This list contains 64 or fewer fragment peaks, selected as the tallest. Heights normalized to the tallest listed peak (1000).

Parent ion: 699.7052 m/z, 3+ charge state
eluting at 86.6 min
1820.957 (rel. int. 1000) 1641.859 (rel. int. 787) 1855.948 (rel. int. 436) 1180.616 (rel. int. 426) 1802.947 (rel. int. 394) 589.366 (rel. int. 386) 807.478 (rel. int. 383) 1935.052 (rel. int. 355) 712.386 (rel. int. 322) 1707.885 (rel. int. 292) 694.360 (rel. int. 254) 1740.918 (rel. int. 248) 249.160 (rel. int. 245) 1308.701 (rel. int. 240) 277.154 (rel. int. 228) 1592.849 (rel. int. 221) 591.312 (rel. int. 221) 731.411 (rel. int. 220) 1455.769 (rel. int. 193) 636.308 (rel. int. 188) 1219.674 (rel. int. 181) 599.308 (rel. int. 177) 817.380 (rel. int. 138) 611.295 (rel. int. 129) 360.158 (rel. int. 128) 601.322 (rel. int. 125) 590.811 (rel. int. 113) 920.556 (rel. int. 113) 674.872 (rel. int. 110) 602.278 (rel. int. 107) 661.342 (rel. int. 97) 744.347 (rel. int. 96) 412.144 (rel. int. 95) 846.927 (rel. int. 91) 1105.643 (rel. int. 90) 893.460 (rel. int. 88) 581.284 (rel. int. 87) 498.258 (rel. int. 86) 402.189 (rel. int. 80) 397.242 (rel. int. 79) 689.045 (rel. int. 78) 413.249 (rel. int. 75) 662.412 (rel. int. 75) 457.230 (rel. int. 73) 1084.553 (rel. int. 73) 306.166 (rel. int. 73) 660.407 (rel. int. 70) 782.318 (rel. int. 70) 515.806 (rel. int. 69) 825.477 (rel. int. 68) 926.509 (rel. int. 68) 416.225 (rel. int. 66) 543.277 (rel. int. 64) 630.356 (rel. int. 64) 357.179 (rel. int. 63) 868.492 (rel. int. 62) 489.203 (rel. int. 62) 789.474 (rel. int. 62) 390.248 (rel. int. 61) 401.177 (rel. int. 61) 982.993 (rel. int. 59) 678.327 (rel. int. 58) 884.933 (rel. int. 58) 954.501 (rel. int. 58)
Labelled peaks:
589.37	y5
660.41	y6 +A
807.48	y7 +F
920.56	y8 +I
1105.64	y10 +GQ
1219.67	y11 +N
674.87	y12(2+) +E
731.41	y13(2+) +I
1592.85	y14 +M
1707.89	y15 +D
1820.96	y16 +I
277.15	b2 +YL
636.31	b5 +IDM
789.47	y7-18
515.81	y9-18(2+)
1802.95	y16-18
249.16	a2
357.18	internal-IEN
360.16	internal-IDM
489.20	internal-DMIE
Likeliest peptide: YLIDMIENGQIFASINKK [99%]
Modifications: none; Formula: C95H153N23O28S; Calculated mass: 2096.0976 Da; Precursor mass error: -1.8 ppm; Intensity explained: 42%; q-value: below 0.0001; Order not fixed by the main ion series: Y1-L2, G9-Q10, S14-K18

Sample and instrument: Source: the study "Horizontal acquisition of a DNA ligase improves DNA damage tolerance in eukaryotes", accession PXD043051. The sample is from Adineta vaga. Sample conditions: material: whole animal soluble protein extract. The proteins had been digested by trypsin. Mass spectrometer: timsTOF Pro.